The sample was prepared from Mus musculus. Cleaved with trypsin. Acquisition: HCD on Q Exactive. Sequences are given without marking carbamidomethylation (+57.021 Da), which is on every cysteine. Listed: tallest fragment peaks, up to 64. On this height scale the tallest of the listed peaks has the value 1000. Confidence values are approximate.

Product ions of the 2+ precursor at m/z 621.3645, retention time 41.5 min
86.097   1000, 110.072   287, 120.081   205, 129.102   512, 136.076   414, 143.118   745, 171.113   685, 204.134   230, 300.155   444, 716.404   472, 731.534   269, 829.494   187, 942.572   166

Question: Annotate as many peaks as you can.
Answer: 86.097 (immonium L/I) | 143.118 (a2) | 171.113 (b2) | 129.102 (y1-H2O) | 716.404 (y6) | 300.155 (b3) | 204.134 (y2) | 829.494 (y7) | 942.572 (y8)

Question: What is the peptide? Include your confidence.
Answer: {"AVELLK[+114.0429]AAQGK": "firm, 99%"}

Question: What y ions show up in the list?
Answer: y2, y6, y7 and y8.